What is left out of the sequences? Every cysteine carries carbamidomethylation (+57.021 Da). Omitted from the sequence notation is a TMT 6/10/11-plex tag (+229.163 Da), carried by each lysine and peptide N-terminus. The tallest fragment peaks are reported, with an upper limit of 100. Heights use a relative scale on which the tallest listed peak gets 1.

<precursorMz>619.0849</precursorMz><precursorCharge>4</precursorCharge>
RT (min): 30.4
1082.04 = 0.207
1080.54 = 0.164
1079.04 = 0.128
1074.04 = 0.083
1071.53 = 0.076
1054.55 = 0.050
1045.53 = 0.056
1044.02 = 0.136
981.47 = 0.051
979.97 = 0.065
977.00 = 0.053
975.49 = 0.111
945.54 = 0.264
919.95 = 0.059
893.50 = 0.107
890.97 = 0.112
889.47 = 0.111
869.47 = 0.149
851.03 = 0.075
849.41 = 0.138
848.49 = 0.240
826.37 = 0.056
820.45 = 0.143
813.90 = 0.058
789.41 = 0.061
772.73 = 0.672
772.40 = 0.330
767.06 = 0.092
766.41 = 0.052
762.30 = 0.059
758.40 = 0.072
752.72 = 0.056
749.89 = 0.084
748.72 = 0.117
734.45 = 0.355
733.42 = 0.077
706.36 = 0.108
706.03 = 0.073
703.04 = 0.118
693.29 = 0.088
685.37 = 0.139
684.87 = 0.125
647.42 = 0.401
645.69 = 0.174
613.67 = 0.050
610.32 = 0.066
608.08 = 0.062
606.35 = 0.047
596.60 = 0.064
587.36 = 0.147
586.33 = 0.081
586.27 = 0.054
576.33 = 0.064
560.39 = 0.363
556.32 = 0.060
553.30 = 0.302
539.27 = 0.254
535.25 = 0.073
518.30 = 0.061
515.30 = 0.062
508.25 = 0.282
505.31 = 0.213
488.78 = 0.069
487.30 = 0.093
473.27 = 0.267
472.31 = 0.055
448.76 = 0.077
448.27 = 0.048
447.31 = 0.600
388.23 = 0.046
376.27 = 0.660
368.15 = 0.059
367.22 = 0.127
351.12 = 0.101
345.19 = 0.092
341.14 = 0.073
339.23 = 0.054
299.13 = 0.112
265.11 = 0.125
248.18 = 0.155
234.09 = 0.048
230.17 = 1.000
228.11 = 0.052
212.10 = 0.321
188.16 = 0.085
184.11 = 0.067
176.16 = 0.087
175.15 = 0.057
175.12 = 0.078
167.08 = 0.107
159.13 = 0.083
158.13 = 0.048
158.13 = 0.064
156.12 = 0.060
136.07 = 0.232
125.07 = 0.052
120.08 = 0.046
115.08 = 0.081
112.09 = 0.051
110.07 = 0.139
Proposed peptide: HGDKLTEEERSDLEK
Est. probability: 0.99
Modified residues: only the fixed ones | Elemental formula: C97[13C]12H180N25[15N]3O36 | Precursor error: -13.1 ppm | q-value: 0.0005 | Source protein: Dystonin (Dst, Q91ZU6) | Protein positions: 1501-1515 | Precursor neutral mass: 2472.310 Da
Peak labels: 376.27 = y1, 505.31 = y2, 733.42 = y4, 820.45 = y5, 488.78 = y6++, 553.30 = y7++, 789.41 = y11++, 645.69 = y12+++, 703.04 = y14+++, 367.22 = b1, 539.27 = b3, 448.76 = b4++, 684.87 = b8++, 487.30 = y2-H2O, 1045.53 = y14-NH3++, 919.95 = b12-NH3++, 339.23 = a1, 110.07 = Imm-H, 112.09 = Imm-R-NH3, 230.17 = tag ion, 685.37 = b8++ isotope

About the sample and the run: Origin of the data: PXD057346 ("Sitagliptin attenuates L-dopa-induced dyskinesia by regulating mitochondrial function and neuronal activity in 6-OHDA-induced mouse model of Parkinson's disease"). The specimen is from Mus musculus. The sample: run type: fraction series; material: striatum; mixed conditions: vehicle + L-dopa and sitagliptin + L-dopa; fraction: fraction 01. The peptides come from proteins digested with trypsin. These are HCD spectra acquired on Orbitrap Exploris 240.